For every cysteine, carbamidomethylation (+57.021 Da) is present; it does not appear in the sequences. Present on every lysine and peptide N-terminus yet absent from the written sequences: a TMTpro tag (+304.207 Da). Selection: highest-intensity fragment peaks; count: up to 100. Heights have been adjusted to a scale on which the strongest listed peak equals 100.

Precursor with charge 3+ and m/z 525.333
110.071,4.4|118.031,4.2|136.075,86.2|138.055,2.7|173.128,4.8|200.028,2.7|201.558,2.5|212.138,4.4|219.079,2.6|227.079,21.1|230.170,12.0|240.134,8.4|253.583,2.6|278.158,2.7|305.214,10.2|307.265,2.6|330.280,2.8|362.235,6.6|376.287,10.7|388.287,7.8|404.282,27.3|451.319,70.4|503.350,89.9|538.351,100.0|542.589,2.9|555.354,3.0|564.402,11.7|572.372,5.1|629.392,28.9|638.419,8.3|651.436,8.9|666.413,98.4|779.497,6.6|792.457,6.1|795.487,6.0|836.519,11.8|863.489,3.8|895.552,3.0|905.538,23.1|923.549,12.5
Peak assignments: 451.319 (y1 +K) | 538.351 (y2 +S) | 651.436 (y3 +L) | 795.487 (y5 +GS) | 404.282 (b1 +V) | 503.350 (b2 +V) | 666.413 (b3 +Y) | 779.497 (b4 +L) | 836.519 (b5 +G) | 923.549 (b6 +S) | 905.538 (b6-18) | 376.287 (a1) | 638.419 (a3) | 895.552 (a6) | 136.075 (immonium Y) | 305.214 (whole tag)
Top candidate: VVYLGSLSK (99%)
Modifications: only the fixed ones
Chemical formula: C61[13C]14H126N12[15N]4O19
Calculated monoisotopic mass: 1572.9736 Da
Intensity explained: 79%
Bond coverage: 8 of 8

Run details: Peptides were produced with trypsin as the protease. Run on Orbitrap Exploris 480. Note that fragments of known charge are reported as if singly charged.